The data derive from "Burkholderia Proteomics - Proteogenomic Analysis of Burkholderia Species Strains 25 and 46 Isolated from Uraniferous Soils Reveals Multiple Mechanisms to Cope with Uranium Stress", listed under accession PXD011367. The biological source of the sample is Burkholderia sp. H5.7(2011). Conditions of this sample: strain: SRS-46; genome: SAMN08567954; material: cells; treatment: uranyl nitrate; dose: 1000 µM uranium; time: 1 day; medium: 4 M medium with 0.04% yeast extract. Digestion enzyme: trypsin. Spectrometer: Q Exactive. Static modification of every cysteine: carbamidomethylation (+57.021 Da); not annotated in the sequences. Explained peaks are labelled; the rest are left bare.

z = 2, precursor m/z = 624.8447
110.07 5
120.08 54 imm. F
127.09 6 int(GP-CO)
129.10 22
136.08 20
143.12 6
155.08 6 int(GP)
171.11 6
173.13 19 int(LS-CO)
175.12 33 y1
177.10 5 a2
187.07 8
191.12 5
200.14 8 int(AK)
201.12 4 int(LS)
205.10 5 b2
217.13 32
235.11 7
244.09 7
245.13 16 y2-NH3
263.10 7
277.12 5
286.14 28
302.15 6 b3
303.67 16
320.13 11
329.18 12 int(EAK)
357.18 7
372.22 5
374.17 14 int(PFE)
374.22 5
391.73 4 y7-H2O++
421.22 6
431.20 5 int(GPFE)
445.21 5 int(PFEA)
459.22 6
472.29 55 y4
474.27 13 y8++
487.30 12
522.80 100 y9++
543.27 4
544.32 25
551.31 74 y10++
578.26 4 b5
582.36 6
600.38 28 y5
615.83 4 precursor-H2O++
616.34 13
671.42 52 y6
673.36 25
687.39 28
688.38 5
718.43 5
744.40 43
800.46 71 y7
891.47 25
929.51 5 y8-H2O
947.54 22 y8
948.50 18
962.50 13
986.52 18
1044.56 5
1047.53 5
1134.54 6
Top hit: FGPFEAKPLSR
Conf.: almost certain, 99%
PTMs: none; Error: +6.9 ppm; Intensity explained: 57%; Bonds covered: 8 of 10; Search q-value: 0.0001; Precursor neutral mass: 1247.675 Da; Stretches of unproven order: P8-S10
Probably co-isolated: LGDAFAEGLAQR (2+, m/z 624.32): 171.11 -> b2, 286.14 -> b3, 357.18 -> b4, 374.22 -> y3, 487.30 -> y4, 544.32 -> y5, 673.36 -> y6, 744.40 -> y7, 891.47 -> y8, 962.50 -> y9